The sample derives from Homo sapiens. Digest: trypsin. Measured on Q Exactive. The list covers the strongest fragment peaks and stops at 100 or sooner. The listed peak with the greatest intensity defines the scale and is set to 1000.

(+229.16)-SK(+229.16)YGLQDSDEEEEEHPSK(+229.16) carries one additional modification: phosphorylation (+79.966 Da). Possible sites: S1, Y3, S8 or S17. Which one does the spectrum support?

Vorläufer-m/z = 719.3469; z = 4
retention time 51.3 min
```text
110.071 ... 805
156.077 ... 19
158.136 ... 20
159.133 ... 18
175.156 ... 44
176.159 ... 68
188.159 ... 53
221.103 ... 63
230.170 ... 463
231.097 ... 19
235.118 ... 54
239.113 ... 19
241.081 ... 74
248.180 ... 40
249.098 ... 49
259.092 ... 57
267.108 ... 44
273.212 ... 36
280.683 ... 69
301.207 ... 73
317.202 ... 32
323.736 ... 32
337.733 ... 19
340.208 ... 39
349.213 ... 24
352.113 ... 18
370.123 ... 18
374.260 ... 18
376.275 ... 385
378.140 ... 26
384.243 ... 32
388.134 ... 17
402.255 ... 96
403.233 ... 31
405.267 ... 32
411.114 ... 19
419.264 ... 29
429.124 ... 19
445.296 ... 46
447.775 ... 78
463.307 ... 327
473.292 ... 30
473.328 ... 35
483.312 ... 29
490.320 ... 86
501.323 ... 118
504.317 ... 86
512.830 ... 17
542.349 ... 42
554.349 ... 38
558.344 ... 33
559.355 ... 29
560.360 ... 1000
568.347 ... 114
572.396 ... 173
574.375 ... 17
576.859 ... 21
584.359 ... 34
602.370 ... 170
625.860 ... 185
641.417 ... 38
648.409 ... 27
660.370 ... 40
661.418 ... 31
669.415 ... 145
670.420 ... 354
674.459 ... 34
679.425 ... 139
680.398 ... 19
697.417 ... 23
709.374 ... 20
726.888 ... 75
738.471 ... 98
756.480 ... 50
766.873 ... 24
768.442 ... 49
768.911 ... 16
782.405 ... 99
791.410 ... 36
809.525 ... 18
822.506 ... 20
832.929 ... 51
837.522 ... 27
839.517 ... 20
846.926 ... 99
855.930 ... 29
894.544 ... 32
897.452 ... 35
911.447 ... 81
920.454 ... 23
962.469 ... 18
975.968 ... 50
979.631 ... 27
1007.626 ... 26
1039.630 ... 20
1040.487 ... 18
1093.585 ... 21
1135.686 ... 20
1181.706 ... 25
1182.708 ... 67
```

The modification must be on S8, not on Y3, to fit b5^2+ at 504.317, b6^2+ at 568.347 and b7^2+ at 625.860. A modification at S8 accounts for b5^2+ at 504.317, b6^2+ at 568.347 and b7^2+ at 625.860, whereas one at S1 does not. There is a fit between y3^2+ at 280.683, y2 at 463.307 and y3 at 560.360 and S8, and none between y3^2+ at 280.683, y2 at 463.307 and y3 at 560.360 and S17. site: S8 | peptide: (+229.16)-SK(+229.16)YGLQDS(+79.97)DEEEEEHPSK(+229.16).

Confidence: firm
Peak assignments: y1 at 376.275 | y2 at 463.307 | y3 at 560.360 | y3^2+ at 280.683 | y4 at 697.417 | y4^2+ at 349.213 | b1 at 317.202 | b2 at 674.459 | b2^2+ at 337.733 | b3 at 837.522 | b3^2+ at 419.264 | b4 at 894.544 | b4^2+ at 447.775 | b5 at 1007.626 | b5^2+ at 504.317 | b6 at 1135.686 | b6^2+ at 568.347 | b7^2+ at 625.860 | b9^2+ at 766.873 | y2-H2O at 445.296 | y3-H2O at 542.349 | y4-NH3 at 680.398 | y4-H2O^2+ at 340.208 | b8-H3PO4^2+ at 660.370 | b10-H3PO4^2+ at 782.405 | b11-H3PO4^2+ at 846.926 | b12-H3PO4^2+ at 911.447 | b13-H3PO4^2+ at 975.968 | b14-H3PO4^2+ at 1040.487 | a3 at 809.525 | a5 at 979.631 | int. EE-CO at 231.097 | int. HP at 235.118 | int. EH-CO at 239.113 | int. EE-H2O at 241.081 | int. EH-H2O at 249.098 | int. EE at 259.092 | int. EH at 267.108 | int. EEE-H2O at 370.123 | int. EEE at 388.134 | immonium H at 110.071 | cleaved tag at 230.170